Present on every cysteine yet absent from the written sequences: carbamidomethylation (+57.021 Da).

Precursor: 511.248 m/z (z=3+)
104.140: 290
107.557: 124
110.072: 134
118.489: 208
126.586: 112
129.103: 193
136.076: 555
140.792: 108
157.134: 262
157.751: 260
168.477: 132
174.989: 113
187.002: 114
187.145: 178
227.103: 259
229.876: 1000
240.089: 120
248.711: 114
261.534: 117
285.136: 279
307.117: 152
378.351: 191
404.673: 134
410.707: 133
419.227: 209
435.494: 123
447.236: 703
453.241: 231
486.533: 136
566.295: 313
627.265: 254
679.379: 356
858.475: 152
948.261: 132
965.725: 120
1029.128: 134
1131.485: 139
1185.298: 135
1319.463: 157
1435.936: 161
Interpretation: HFNNNPEIFGSQK - 90%
Calculated mass: 1530.7215 Da
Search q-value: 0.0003
Species: Mus musculus
Ion assignments: imm. H at 110.072, y1-H2O at 129.103, b2 at 285.136, y4 at 419.227, y8^2+ at 453.241, y5 at 566.295, b5 at 627.265, y6 at 679.379

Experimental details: Species: Mus musculus. Proteolysis: trypsin. The instrument used was Q Exactive HF. These are deconvoluted peaks, so an ion of higher charge, the precursor included, can appear at its 1+ m/z.